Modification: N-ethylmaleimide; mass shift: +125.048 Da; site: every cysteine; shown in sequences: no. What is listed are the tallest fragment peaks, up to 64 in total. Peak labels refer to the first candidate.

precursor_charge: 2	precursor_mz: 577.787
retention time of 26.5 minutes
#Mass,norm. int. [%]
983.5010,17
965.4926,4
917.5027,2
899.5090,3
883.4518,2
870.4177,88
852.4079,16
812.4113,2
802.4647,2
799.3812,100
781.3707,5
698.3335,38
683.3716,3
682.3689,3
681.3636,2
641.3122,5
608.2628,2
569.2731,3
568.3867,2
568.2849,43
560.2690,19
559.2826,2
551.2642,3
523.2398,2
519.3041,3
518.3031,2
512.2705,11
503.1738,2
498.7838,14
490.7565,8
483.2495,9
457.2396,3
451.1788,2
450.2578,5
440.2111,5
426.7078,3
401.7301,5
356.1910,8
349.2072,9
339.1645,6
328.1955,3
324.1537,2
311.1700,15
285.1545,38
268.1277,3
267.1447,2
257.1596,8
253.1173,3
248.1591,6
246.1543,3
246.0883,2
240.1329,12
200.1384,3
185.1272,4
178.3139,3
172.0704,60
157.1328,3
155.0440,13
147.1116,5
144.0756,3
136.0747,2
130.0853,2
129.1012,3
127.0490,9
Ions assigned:
mz,ion
129.1012,y1-H2O
130.0853,y1-NH3
136.0747,imm(Y)
144.0756,a2
147.1116,y1
155.0440,b2-NH3
157.1328,internal-LA-CO
172.0704,b2
185.1272,internal-LA
248.1591,y2
257.1596,a3
267.1447,b3-H2O
268.1277,b3-NH3
285.1545,b3
328.1955,a4
339.1645,b4-NH3
349.2072,y3
356.1910,b4
426.7078,y8-H2O²⁺
440.2111,b5-NH3
451.1788,internal-TGEY
457.2396,b5
483.2495,y9-H2O²⁺
512.2705,y4
569.2731,precursor-NH3²⁺
641.3122,y5
698.3335,y6
781.3707,y7-H2O
799.3812,y7
852.4079,y8-H2O
870.4177,y8
965.4926,y9-H2O
983.5010,y9
Putative IDs:
#1 GNLATGEYTTK - 99%
Modified residues: none
Intensity explained: 73%
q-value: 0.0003
Protein match: Orotidine 5'-phosphate decarboxylase (FGENESH: predicted gene_2.190, A0A0K3C9F3)
Residues: 156-166
Protein's organism: Rhodotorula toruloides

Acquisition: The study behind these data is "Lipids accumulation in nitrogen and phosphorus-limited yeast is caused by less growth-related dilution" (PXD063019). The study covers Yarrowia lipolytica and Rhodotorula toruloides. Experimental condition: strain: IFO0880; material: cells; method: label-free data-dependent acquisition, Orbitrap Fusion Lumos. Digestion was done with trypsin. Fragmentation technique: HCD.